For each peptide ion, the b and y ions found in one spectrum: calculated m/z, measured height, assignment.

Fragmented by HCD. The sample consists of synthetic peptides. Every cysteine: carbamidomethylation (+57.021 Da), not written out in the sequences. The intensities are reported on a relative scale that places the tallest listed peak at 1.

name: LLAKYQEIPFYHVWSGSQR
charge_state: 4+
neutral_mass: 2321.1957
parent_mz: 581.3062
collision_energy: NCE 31
mzs: [175.119,227.175,298.213,303.178,359.218,390.210,423.740,426.307,447.231,455.223,478.738,534.263,560.270,589.371,633.804,675.671,682.331,699.350,717.429,720.342,737.044,738.873,803.394,819.411,846.472,867.423,948.955,956.470,959.556,1119.533,1266.601,1363.654]
intensities: [0.043,0.197,0.017,0.006,0.005,0.009,0.065,0.008,0.103,0.095,0.165,0.279,0.153,0.024,0.093,0.055,1.000,0.177,0.047,0.694,0.068,0.078,0.041,0.341,0.391,0.025,0.096,0.194,0.028,0.080,0.021,0.073]
ann: ["y1","b2","b3","y2","b6(2+)","y3","b7(2+)","b4","y4","y11(3+)","y8(2+)","y5","y9(2+)","b5","y10(2+)","y16(3+)","y11(2+)","y17(3+)","b6","y6","y18(3+)","y12(2+)","y13(2+)","y7","b7","y14(2+)","y15(2+)","y8","b8","y9","y10","y11"]

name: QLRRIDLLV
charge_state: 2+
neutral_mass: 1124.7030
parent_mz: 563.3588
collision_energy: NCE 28
mzs: [118.086,231.170,277.680,391.735,448.277,499.329,504.819,554.352,728.466]
intensities: [0.039,0.057,0.016,1.000,0.111,0.028,0.243,0.763,0.025]
ann: ["y1","y2","b4(2+)","b6(2+)","b7(2+)","y8(2+)","b8(2+)","b4","y6"]

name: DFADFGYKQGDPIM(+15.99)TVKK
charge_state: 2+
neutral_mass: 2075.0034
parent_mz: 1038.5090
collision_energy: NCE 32
mzs: [263.103,275.208,334.140,449.167,596.235,622.359,653.257,814.429,816.320,832.496,1004.544,1072.473,1132.603,1244.522,1260.698,1423.761,1454.659]
intensities: [0.288,0.294,0.101,0.236,0.084,0.120,0.211,0.455,0.098,0.880,0.267,0.276,0.116,1.000,0.101,0.098,0.080]
ann: ["b2","y2","b3","b4","b5","y5","b6","y14(2+)","b7","y7","y9","b9","y10","b11","y11","y12","b13"]

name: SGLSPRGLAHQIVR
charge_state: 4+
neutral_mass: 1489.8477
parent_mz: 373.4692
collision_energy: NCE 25
mzs: [145.061,175.119,258.145,258.169,274.187,326.698,345.177,362.217,368.868,382.900,387.271,406.563,411.911,447.269,449.605,468.613,488.770,515.330,525.320,573.846,609.341,617.362,652.389,723.426,768.436,839.473,893.532]
intensities: [0.117,0.073,0.023,0.009,0.053,0.108,0.010,0.020,0.003,0.143,0.178,0.039,0.521,0.012,0.596,1.000,0.004,0.327,0.004,0.172,0.025,0.279,0.035,0.009,0.003,0.016,0.005]
ann: ["b2","y1","b3","y4(2+)","y2","y5(2+)","b4","y6(2+)","b11(3+)","y10(3+)","y3","b12(3+)","y11(3+)","y8(2+)","y12(3+)","y13(3+)","b10(2+)","y4","y9(2+)","y10(2+)","b12(2+)","y11(2+)","y5","y6","b8","b9","y8"]

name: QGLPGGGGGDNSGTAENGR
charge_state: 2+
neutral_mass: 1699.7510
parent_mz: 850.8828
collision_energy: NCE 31
mzs: [175.119,186.087,299.171,346.183,475.226,546.263,653.274,681.331,701.801,704.332,758.343,791.364,905.407,1020.434,1077.456,1134.477,1191.499,1248.520,1305.541,1402.594]
intensities: [0.032,0.095,0.171,0.050,0.033,0.043,0.021,0.015,1.000,0.048,0.050,0.048,0.081,0.017,0.030,0.038,0.052,0.055,0.068,0.307]
ann: ["y1","b2","b3","y3","y4","y5","y15(2+)","b9","y16(2+)","y7","y17(2+)","y8","y9","y10","y11","y12","y13","y14","y15","y16"]